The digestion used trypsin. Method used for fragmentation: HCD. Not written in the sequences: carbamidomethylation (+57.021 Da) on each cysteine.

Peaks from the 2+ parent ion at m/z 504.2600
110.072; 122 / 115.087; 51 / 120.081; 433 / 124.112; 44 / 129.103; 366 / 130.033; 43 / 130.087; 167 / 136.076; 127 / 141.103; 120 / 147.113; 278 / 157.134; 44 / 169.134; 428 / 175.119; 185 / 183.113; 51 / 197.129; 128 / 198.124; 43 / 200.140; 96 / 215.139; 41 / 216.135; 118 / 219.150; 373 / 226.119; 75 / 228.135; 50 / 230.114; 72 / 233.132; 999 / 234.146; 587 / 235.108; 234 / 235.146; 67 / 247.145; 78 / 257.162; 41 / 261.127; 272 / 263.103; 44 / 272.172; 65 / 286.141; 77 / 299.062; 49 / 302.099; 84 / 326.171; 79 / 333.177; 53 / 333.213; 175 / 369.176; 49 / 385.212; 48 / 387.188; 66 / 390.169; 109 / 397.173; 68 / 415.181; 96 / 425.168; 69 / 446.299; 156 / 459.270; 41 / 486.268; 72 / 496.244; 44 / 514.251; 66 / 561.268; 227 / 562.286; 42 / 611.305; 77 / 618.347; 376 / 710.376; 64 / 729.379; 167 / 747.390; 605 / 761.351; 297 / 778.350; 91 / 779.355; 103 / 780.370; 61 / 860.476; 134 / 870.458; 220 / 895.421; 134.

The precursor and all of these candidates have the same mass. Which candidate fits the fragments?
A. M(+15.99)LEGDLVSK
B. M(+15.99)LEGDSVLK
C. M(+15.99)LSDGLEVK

A
How many b and y ions does each candidate match? 9 for A, 7 for B and 4 for C.

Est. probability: 99%
Annotated peaks:
mz,ion
129.10,y1-H2O
130.09,y1-NH3
147.11,y1
197.13,b2-CH4SO
215.14,y4-NH3^2
216.14,y2-H2O
233.13,a2
234.15,y2
261.13,b2
286.14,int(GDL)
302.10,int(EGD)
326.17,b3-CH4SO
333.21,y3
385.21,int(GDLV)
390.17,b3
415.18,int(LEGD)
446.30,y4
611.31,b6-CH4SO
618.35,y6
710.38,b7-CH4SO
729.38,y7-H2O
747.39,y7
860.48,y8